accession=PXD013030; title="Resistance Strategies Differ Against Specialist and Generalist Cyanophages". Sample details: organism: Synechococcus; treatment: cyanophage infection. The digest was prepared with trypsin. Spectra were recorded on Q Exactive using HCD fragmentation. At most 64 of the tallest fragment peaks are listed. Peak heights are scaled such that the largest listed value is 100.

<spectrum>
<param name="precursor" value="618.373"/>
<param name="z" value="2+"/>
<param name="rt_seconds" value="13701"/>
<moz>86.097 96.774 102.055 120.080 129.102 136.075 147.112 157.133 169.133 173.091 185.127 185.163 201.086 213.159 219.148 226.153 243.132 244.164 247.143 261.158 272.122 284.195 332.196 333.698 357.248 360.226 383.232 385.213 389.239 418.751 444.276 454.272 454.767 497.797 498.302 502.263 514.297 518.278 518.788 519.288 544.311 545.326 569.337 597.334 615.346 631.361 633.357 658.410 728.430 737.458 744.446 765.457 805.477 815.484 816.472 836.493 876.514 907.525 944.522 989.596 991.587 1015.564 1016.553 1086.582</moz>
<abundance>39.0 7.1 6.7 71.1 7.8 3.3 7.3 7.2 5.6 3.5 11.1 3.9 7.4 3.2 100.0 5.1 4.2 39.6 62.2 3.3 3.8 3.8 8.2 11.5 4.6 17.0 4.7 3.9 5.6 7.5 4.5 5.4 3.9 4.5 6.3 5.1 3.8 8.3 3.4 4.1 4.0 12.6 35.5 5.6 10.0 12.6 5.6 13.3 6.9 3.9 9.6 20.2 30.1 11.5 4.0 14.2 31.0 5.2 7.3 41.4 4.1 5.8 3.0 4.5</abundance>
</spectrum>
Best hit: FVLAFLTSIPK (confidence 99%)
Monoisotopic mass: 1234.7325 Da
Residues the ladder does not order: F1-V2
Annotation:
86.097	imm(L/I)
120.080	imm(F)
129.102	y1-18
147.112	y1
157.133	internal LA-28
185.127	internal LA
185.163	internal VL-28
213.159	internal VL
219.148	a2
226.153	y2-18
244.164	y2
247.143	b2
261.158	internal FL
284.195	internal VLA
332.196	internal LAF
357.248	y3
360.226	b3
444.276	y4
545.326	y5
658.410	y6
805.477	y7
876.514	y8
989.596	y9